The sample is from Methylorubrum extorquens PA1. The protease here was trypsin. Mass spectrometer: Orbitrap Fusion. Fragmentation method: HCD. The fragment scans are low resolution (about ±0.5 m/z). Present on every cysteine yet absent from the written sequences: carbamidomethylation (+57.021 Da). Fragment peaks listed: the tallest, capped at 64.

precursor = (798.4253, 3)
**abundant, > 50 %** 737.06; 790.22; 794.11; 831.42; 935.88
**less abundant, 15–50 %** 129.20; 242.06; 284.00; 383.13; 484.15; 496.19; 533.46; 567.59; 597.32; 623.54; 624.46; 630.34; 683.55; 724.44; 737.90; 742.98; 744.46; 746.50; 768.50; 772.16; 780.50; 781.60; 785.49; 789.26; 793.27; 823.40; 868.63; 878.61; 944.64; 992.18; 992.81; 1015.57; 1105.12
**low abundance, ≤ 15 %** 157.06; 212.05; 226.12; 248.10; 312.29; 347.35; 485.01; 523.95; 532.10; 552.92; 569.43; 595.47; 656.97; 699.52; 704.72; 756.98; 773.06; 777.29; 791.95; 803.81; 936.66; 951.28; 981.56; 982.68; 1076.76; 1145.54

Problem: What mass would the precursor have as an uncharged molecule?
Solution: Neutral mass = 3 × (m/z − 1.00728) = 2392.254 Da.

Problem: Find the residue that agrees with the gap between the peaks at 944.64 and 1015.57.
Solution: A gap of 70.93 fits alanine (A), residue mass 71.04.

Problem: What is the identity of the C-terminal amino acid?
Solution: Lysine, K.

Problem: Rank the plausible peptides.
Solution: IQPGEVIVEVGQEAISNPADVTK
Reliability: 0.99

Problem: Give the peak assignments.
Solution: 129.20 [y1-18] | 242.06 [b2] | 248.10 [y2] | 347.35 [y3] | 533.46 [y5] | 630.34 [y6] | 744.46 [y7] | 831.42 [y8] | 944.64 [y9] | 1015.57 [y10] | 1076.76 [y21(2+)]